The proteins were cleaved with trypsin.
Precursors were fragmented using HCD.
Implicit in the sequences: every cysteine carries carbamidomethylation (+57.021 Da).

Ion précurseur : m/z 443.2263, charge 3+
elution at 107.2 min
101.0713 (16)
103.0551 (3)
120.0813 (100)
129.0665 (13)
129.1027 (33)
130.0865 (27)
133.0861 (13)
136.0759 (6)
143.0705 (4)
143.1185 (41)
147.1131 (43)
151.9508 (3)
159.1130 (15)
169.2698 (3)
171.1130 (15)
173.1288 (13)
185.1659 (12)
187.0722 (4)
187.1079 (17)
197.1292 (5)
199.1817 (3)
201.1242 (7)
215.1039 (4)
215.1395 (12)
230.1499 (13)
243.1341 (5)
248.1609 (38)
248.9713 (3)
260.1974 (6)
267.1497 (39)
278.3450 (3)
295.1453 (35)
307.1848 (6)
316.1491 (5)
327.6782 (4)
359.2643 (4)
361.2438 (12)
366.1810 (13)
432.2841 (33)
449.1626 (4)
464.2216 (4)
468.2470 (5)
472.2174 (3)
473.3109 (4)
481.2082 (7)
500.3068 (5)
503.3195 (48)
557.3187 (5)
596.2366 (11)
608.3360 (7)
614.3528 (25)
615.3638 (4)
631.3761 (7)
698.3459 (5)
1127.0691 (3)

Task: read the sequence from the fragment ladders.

Precursor m/z 443.2263, charge 3+, neutral mass 1326.657 Da.

For the y series, read from the C-terminus and start from water plus a proton (19.018):
y1 147.1131: +128.0953 = K
y2 248.1609: +101.0478 = T
y3 361.2438: +113.0829 = L/I
y4 432.2841: +71.0403 = A
y5 503.3195: +71.0354 = A
y6 631.3761: +128.0566 = Q
What remains between the final y ion and the whole peptide (MH+)? 696.29 = a gap that this step does not resolve

b series, N-terminal end first, starting from the mass of a proton (1.007):
b2 295.1453: +294.1380 = maybe F + F
b3 366.1810: +71.0357 = A
b4 481.2082: +115.0272 = D
b5 596.2366: +115.0284 = D

Across the two ladders, b 596.2366 to the complement of y 631.3761: 101.06 = T

Sequence with mass gaps: <gap 294.1380>ADDTQAALTK. Any L could be I.

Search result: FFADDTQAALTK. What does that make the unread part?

294.1380 = FF (calculated 294.137)
Peptide mass: 1326.646 Da (calculated).

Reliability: strong
Peaks accounted for: 147.1131: y1; 248.1609: y2; 361.2438: y3; 432.2841: y4; 503.3195: y5; 631.3761: y6; 295.1453: b2; 366.1810: b3; 481.2082: b4; 596.2366: b5; 129.1027: y1-H2O; 130.0865: y1-NH3; 230.1499: y2-H2O; 614.3528: y6-NH3; 307.1848: y6-H2O++; 267.1497: a2; 187.0722: internal-AD; 197.1292: internal-LT-H2O; 215.1395: internal-LT; 101.0713: imm(Q); 120.0813: imm(F)